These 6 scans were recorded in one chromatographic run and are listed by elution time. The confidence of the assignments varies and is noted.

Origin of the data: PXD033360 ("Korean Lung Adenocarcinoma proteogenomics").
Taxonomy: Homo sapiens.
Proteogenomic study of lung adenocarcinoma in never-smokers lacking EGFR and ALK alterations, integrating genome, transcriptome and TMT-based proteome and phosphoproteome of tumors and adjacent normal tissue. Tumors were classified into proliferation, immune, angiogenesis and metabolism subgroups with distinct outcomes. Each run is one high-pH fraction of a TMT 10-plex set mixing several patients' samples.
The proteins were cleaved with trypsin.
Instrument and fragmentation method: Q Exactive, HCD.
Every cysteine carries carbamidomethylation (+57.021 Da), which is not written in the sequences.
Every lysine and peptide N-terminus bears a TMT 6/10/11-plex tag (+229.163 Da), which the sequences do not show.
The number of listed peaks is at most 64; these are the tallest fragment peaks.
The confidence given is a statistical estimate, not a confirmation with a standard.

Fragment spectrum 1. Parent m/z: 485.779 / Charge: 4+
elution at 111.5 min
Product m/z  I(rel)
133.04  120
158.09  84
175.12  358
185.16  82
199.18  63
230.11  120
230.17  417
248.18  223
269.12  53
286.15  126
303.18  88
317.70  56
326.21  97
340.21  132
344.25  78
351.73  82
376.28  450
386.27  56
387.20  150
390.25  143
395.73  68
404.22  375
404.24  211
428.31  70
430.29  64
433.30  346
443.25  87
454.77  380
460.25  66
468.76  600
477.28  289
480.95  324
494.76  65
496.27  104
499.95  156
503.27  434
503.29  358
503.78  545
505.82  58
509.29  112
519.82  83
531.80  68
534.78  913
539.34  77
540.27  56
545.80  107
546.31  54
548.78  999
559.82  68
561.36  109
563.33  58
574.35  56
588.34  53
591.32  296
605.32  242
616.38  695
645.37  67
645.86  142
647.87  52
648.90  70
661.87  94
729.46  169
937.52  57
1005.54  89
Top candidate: RHGVQECILLVTQR with an M+2 precursor
Conf.: very strong
Monoisotopic mass: 1937.0832 Da
Protein's organism: Homo sapiens
Peak identities:
Imm-C(cam): 133.04
y1-NH3: 158.09
y1: 175.12
internal-TQ: 230.11
whole tag: 230.17
y2-NH3: 286.15
y2: 303.18
b4++: 340.21
b1: 386.27
y3-NH3: 387.20
b5-NH3++: 395.73
y3: 404.22
b5++: 404.24
b6-NH3++: 460.25
b6++: 468.76
y4: 503.29
b7-NH3++: 540.27
b7++: 548.78
b8++: 605.32
y5: 616.38
b9++: 661.87
y6: 729.46

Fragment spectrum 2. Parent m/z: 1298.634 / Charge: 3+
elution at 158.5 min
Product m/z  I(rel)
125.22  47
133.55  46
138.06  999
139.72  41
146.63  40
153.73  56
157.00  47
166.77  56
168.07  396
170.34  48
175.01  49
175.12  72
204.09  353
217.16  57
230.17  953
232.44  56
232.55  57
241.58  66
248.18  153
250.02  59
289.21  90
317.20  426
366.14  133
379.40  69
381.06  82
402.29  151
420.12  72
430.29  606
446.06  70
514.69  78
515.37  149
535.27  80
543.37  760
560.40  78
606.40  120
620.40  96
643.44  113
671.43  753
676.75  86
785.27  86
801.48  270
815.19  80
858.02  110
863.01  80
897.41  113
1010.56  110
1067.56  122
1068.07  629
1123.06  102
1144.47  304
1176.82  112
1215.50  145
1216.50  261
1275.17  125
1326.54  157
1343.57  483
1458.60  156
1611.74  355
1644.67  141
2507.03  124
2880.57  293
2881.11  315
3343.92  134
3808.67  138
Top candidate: SLLQPNKFGGTICSGDIWDQASCSSSTTCVR with an M+3 precursor
Conf.: very strong
Monoisotopic mass: 3889.8803 Da
Protein's organism: Homo sapiens
Peak identities:
y1: 175.12
whole tag: 230.17
a1: 289.21
b1: 317.20
a2: 402.29
internal-CSGD: 420.12
b2: 430.29
a3: 515.37
y4: 535.27
b3: 543.37
b7++: 620.40
a4: 643.44
b4: 671.43
b11++: 801.48
b12++: 858.02
y8: 897.41
y10: 1144.47
y11: 1215.50
y11 iso1: 1216.50
y12: 1343.57
y13: 1458.60
y14: 1644.67

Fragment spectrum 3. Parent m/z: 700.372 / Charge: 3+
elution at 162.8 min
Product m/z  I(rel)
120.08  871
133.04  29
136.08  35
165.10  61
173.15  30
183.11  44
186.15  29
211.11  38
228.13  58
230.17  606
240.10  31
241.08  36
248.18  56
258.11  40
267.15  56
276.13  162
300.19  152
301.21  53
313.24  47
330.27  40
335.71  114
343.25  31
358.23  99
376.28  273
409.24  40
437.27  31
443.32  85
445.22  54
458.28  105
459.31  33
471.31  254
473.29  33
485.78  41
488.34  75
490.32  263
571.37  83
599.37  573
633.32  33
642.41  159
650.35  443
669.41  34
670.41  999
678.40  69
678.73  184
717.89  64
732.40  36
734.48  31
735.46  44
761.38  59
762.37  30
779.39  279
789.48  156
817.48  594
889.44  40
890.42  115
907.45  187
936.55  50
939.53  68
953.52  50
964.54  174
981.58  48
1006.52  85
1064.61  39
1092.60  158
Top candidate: AGLQAFFQVQECNK with an M+1 precursor
Conf.: strong
Monoisotopic mass: 2097.1083 Da
Protein's organism: Homo sapiens
Peak identities:
Imm-F: 120.08
Imm-C(cam): 133.04
internal-QV: 228.13
whole tag: 230.17
internal-QE-H2O: 240.10
internal-QE: 258.11
internal-FQ: 276.13
b1: 301.21
b2: 358.23
y1: 376.28
a3: 443.32
y5-H2O++: 445.22
b3: 471.31
y2-NH3: 473.29
y2: 490.32
a4: 571.37
b4: 599.37
y3-NH3: 633.32
a5: 642.41
y3: 650.35
b5: 670.41
y4-H2O: 761.38
y4: 779.39
a6: 789.48
b6: 817.48
y5-H2O: 889.44
y5-NH3: 890.42
y5: 907.45
a7: 936.55
b7: 964.54
y6: 1006.52
a8: 1064.61
b8: 1092.60

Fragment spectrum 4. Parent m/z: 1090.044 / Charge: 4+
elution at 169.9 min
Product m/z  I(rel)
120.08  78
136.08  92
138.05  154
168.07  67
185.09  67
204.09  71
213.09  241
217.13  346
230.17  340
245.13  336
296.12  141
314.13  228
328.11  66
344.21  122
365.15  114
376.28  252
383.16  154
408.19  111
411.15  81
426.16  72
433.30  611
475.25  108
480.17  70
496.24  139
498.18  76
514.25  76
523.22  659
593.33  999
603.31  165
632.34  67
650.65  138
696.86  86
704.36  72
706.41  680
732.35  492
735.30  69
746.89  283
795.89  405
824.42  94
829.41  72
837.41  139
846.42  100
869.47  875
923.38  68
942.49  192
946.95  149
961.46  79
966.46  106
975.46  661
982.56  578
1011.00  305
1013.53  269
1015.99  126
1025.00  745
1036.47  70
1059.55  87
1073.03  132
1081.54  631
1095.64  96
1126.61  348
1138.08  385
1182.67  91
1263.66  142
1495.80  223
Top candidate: NMQEPIALHEM(ox)DTSN(deam)GVLLPFYDPDTSIIYLCGK
Conf.: moderate
Also possible: NMQEPIALHEM(ox)DTSNGVLLPFYDPDTSIIYLCGK with an M+1 precursor, very weak
A deamidated peptide is hard to tell from a heavier isotope of the unmodified one.
Protein's organism: Homo sapiens
Peak identities for the leading candidate:
Imm-F: 120.08
Imm-Y: 136.08
internal-DP-CO: 185.09
internal-DP: 213.09
internal-PF-CO: 217.13
whole tag: 230.17
internal-PF: 245.13
internal-PDT-H2O: 296.12
internal-PDT: 314.13
internal-DPD: 328.11
b1: 344.21
y1: 376.28
internal-PFY: 408.19
internal-FYD: 426.16
y2: 433.30
b2: 475.25
internal-PDTSI: 514.25
internal-PFYD: 523.22
y3: 593.33
b3: 603.31
b9++: 632.34
b10++: 696.86
a4: 704.36
y4: 706.41
b4: 732.35
internal-PFYDPD: 735.30
b5: 829.41
y5: 869.47
b6: 942.49
y6: 982.56
b7: 1013.53
y7: 1095.64
b8: 1126.61
y8: 1182.67
b9: 1263.66
y11: 1495.80

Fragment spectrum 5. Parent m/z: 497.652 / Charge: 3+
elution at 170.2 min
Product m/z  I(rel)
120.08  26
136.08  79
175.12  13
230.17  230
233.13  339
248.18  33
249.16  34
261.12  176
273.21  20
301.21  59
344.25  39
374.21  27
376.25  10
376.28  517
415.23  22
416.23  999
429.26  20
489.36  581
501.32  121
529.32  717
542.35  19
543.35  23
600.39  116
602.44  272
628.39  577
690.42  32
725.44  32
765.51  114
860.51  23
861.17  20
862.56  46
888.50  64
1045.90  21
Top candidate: ADLVPYLLK with an M+1 precursor
Conf.: very strong
Monoisotopic mass: 1488.9321 Da
Protein's organism: Homo sapiens
Peak identities:
Imm-Y: 136.08
whole tag: 230.17
internal-PY-CO: 233.13
internal-PY: 261.12
a1: 273.21
b1: 301.21
internal-PYL: 374.21
y1: 376.28
b2: 416.23
y2: 489.36
a3: 501.32
b3: 529.32
a4: 600.39
y3: 602.44
b4: 628.39
b5: 725.44
y4: 765.51
a6: 860.51
y5: 862.56
b6: 888.50

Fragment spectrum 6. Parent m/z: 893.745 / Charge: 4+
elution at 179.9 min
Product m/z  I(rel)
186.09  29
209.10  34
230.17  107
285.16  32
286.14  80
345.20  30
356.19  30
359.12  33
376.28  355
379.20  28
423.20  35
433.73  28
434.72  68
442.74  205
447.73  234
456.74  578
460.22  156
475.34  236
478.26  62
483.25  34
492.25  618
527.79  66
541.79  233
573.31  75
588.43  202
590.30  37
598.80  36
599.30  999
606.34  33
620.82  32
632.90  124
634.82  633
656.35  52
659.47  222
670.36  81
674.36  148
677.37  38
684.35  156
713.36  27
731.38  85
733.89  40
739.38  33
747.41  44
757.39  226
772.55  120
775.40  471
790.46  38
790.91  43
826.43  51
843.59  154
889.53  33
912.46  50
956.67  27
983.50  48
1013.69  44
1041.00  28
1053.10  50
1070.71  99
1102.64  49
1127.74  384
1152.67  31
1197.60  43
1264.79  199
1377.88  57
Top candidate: DDLTTHAVDAVVNAANEDLLHGGGLALALVK with an M+1 precursor
Conf.: very strong
Monoisotopic mass: 3569.9459 Da
Protein's organism: Homo sapiens
Peak identities:
internal-NA: 186.09
internal-HA: 209.10
whole tag: 230.17
internal-VNA: 285.16
internal-AVD: 286.14
b1: 345.20
internal-VNAA: 356.19
internal-NED: 359.12
y1: 376.28
internal-HAVD: 423.20
b6-H2O++: 447.73
b6++: 456.74
b2: 460.22
y2: 475.34
b7-H2O++: 483.25
b7++: 492.25
b8++: 541.79
b3: 573.31
y3: 588.43
b9-H2O++: 590.30
b9++: 599.30
y11++: 632.90
b10++: 634.82
b4-H2O: 656.35
y4: 659.47
b4: 674.36
b11++: 684.35
b12++: 733.89
a5: 747.41
b5-H2O: 757.39
y5: 772.55
b5: 775.40
b13++: 790.91
b14++: 826.43
y6: 843.59
b6: 912.46
y7: 956.67
b7: 983.50
y8: 1013.69
b18++: 1041.00
y19++: 1053.10
y9: 1070.71
y20++: 1102.64
y10: 1127.74
b9: 1197.60
y11: 1264.79
y12: 1377.88